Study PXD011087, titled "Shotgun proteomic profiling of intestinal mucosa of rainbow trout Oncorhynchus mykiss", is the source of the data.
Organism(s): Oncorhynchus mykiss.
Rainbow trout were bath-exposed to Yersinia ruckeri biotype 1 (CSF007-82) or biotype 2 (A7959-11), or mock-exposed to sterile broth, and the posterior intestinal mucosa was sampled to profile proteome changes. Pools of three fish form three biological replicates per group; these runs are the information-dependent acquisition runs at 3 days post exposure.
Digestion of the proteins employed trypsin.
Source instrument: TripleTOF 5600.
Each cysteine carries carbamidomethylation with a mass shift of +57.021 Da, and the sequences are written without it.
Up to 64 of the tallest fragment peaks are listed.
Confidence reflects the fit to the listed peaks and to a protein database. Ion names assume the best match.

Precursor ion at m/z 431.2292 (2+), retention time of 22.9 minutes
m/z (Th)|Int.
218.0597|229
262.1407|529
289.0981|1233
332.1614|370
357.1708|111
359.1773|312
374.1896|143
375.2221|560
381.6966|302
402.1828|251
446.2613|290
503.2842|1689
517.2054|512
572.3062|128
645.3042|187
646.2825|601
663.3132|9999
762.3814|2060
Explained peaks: 218.0597 internal CG | 262.1407 y2 | 289.0981 internal CGA | 332.1614 y6++ | 359.1773 b3 | 375.2221 y3 | 381.6966 y7++ | 402.1828 internal CGAL | 446.2613 y4 | 503.2842 y5 | 645.3042 y6-H2O | 646.2825 y6-NH3 | 663.3132 y6 | 762.3814 y7
Interpretation: VVCGALDK (confidence 0.99)
Mods: only the fixed ones
Calculated mass: 860.4426 Da
Explained intensity: 95%
Cleavages seen: 6 of 7
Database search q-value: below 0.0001
Observed mass: 860.444 Da
Residues whose order the peaks leave open: D7-K8